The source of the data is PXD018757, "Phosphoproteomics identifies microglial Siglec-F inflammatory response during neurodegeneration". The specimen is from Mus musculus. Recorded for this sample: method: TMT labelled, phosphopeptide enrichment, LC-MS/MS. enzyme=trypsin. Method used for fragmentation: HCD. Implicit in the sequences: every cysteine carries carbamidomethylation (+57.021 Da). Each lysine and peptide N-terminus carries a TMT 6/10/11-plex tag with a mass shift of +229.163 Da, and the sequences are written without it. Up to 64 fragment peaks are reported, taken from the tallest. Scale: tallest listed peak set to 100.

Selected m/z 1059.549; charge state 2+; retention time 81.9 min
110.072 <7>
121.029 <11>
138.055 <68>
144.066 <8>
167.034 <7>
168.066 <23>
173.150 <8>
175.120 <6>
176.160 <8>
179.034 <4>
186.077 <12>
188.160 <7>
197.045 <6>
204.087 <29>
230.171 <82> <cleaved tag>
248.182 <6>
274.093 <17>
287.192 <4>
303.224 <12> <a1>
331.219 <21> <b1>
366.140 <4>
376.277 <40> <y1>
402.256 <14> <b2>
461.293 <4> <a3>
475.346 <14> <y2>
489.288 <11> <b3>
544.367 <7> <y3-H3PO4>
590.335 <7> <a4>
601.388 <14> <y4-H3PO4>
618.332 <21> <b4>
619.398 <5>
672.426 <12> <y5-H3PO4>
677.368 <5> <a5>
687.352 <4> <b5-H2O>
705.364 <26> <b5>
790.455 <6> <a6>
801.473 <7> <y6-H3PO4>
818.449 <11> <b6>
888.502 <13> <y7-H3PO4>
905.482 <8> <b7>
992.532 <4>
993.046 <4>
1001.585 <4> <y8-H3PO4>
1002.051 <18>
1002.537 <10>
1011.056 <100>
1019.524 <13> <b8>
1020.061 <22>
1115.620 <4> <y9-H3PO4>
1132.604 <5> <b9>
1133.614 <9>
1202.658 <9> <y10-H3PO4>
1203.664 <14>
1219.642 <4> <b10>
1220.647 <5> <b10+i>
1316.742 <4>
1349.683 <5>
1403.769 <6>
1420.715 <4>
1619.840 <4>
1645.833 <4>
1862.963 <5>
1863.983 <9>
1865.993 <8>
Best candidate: TASESISNLSEAGS(ph)VK - secure, 99%
Elemental formula: C80[13C]8H151N20[15N]2O35P
Calculated mass: 2117.0659 Da
Backbone bonds with an ion: 12 of 15
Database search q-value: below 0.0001
Protein's organism: Mus musculus
Measured neutral mass: 2117.083 Da
Order taken from the database: E11-S14